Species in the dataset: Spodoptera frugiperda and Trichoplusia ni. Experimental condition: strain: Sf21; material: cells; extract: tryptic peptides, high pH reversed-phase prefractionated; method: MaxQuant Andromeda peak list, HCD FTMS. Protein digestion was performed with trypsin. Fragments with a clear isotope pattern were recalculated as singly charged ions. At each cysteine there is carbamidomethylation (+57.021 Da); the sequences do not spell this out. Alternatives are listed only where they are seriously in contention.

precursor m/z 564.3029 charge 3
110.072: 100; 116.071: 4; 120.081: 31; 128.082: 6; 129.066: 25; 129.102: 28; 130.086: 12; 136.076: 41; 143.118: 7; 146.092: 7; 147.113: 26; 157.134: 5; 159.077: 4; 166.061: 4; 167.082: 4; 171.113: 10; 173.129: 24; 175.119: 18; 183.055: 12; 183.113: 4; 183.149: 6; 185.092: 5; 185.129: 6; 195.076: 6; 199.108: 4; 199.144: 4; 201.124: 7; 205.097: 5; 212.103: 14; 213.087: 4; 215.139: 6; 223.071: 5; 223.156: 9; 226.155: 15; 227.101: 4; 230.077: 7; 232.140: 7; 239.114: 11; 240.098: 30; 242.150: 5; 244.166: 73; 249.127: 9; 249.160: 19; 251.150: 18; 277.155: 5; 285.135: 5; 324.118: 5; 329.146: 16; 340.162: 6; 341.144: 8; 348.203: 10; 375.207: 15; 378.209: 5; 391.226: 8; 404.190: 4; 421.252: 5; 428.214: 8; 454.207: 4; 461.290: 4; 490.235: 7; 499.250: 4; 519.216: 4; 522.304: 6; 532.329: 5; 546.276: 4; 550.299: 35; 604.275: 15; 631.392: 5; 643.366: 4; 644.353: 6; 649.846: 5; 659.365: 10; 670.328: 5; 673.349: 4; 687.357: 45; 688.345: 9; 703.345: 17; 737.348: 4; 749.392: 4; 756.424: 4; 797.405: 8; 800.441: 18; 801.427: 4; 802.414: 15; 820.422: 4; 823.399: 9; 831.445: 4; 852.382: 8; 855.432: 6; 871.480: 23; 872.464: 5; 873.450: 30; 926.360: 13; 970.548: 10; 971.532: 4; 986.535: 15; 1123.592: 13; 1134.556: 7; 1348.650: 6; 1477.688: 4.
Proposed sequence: QQTPLHLAVVNDMPK
P(correct): 99%
Alternative assignments: none
Precursor mass error: -0.2 ppm; Bonds covered: 10 of 14; Residues the ladder does not order: Q1-L5
Interpreted peaks: 110.072 imm(H); 244.166 y2; 687.357 b6-H2O; 550.299 b5-H2O; 873.450 y8; 240.098 b2-NH3; 129.102 y1-H2O; 147.113 y1; 871.480 b8-H2O; 251.150 internal LH; 800.441 b7-H2O; 703.345 y6; 329.146 internal VND; 604.275 y5; 802.414 y7; 986.535 y9; 375.207 y3; 226.155 y2-H2O; 1123.592 y10; 130.086 y1-NH3; 239.114 b2-H2O; 348.203 internal PLH; 970.548 b9-H2O; 171.113 internal AV; 223.156 internal LH-CO; 688.345 b6-NH3; 428.214 internal VVND; 341.144 b3-NH3; 230.077 internal ND; 143.118 internal AV-CO; 490.235 y4; 340.162 b3-H2O; 185.129 internal LA; 855.432 y8-H2O; 649.846 b12-H2O++; 872.464 b8-NH3; 157.134 internal LA-CO; 631.392 internal PLHLAV; 801.427 b7-NH3; 199.108 internal TP; 199.144 internal VV; 971.532 b9-NH3; 461.290 internal PLHL